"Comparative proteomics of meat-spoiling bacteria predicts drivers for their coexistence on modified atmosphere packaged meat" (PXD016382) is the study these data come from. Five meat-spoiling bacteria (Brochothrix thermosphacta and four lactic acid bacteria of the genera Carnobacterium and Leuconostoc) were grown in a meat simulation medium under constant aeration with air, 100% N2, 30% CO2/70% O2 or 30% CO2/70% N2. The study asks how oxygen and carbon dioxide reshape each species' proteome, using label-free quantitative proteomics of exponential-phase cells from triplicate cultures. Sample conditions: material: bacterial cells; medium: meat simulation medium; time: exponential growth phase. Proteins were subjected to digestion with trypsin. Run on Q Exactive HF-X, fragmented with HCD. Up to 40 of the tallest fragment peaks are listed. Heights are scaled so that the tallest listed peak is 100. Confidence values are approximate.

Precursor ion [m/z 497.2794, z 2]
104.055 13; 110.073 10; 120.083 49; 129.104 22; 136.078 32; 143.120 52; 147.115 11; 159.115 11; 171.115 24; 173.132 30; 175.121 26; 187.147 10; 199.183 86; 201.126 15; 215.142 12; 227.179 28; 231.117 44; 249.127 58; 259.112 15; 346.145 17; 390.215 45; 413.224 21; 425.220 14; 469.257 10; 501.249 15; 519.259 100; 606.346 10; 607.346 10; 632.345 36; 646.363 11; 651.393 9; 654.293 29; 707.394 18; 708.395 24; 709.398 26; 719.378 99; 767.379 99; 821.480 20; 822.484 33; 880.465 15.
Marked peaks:
mz,ion
175.121,y1
425.220,y3
654.293,y5
767.379,y6
880.465,y7
227.179,b2
199.183,a2
136.078,imm. Y
Sequence: IILNDSYR (good, 90%)
PTMs: none; Formula: C44H72N12O14; Calculated mass: 992.5291 Da; Precursor mass error: +15.2 ppm; Share of listed intensity explained: 27%; Bonds covered: 5 of 7; Stretches of unproven order: N4-D5, S6-Y7
Probable second peptide in the scan: EFSLENTR [z=2] - y3 390.215, y4 519.259, y5 632.345, y6 719.378